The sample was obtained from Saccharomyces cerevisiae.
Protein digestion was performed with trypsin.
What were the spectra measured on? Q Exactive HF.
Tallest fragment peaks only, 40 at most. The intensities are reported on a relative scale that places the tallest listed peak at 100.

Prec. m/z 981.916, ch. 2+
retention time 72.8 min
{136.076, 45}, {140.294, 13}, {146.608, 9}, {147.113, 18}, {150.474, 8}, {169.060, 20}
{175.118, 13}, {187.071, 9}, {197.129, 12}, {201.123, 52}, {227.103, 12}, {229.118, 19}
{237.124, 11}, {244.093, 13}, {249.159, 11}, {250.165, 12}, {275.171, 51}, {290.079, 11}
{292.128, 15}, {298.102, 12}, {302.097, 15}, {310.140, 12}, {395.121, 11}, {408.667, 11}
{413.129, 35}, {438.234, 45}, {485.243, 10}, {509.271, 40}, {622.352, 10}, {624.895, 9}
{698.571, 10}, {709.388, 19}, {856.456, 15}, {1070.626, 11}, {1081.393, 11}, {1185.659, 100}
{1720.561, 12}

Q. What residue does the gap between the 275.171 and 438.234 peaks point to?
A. The residue matching the gap of 163.063 is tyrosine (Y), residue mass 163.063.

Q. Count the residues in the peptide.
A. A total of 17 residues.

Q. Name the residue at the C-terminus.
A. K (lysine).

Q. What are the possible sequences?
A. EGEDLC[+57.0215]NC[+57.0215]EFSLAYGAK
ID confidence: 0.99
Runners-up: -

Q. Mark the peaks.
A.
- 201.123: y(2)-NH3
- 275.171: y(3)
- 136.076: immonium Y
- 438.234: y(4)
- 509.271: y(5)
- 413.129: b(4)-H2O
- 169.060: b(2)-H2O
- 709.388: y(7)
- 229.118: int. DL
- 147.113: y(1)
- 302.097: int. GED
- 856.456: y(8)
- 292.128: int. AYG
- 298.102: b(3)-H2O
- 290.079: int. C[+57.0215]E
- 622.352: y(6)
- 187.071: b(2)

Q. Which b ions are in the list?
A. b2.